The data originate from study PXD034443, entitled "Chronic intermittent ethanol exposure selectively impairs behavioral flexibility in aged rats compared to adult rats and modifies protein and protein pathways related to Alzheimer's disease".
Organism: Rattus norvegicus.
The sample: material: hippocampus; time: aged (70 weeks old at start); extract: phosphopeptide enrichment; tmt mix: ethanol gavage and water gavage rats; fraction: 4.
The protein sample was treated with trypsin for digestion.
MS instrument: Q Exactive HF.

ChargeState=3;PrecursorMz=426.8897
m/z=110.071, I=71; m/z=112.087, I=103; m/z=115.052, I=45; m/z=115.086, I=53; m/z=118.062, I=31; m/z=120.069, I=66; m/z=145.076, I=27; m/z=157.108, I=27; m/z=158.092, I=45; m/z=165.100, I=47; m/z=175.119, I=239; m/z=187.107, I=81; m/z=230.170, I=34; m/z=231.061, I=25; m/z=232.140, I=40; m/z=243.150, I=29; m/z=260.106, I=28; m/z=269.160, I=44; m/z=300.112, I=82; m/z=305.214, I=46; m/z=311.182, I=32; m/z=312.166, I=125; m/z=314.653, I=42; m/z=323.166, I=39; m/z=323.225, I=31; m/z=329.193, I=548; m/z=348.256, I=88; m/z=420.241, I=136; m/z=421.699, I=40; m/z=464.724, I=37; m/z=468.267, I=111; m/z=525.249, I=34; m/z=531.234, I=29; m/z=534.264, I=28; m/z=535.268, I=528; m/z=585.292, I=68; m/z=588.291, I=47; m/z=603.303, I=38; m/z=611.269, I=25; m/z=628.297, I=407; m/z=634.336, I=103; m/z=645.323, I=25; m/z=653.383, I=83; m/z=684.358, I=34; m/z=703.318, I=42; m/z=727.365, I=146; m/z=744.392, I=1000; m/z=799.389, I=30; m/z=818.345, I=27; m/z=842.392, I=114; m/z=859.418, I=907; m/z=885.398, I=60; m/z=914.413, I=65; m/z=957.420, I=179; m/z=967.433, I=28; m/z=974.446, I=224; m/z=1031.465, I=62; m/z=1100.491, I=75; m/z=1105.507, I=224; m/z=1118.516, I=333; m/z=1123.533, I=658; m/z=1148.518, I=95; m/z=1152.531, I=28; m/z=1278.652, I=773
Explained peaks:
175.119,y1 +R
232.140,y2 +G
329.193,y3 +P
165.100,y3++
243.150,y4++ +R
645.323,y5 +C(+57.02)
323.166,y5++
744.392,y6 +V
859.418,y7 +D
420.241,b1 +(+304.21)-N(+0.98)
535.268,b2 +D
634.336,b3 +V
157.108,y1-H2O
158.092,y1-NH3
311.182,y3-H2O
312.166,y3-NH3
468.267,y4-NH3
628.297,y5-NH3
314.653,y5-NH3++
727.365,y6-NH3
842.392,y7-NH3
421.699,y7-NH3++
1278.652,p
260.106,internal VC(+57.02)
531.234,internal DVC(+57.02)R
112.087,imm R-NH3
305.214,whole tag
Top candidate: (+304.21)-N(+0.98)DVC(+57.02)RPGR
Estimated probability: 99%
Modifications: a TMTpro tag on the N-terminus, deamidation on N1 and carbamidomethylation on C4 | Calculated mass: 1277.6471 Da | Backbone bonds with an ion: 7 of 7 | Protein match: Sodium/potassium-transporting ATPase subunit beta-2 (Atp1b2, P13638) | Taxon: Rattus norvegicus | Observed mass: 1277.647 Da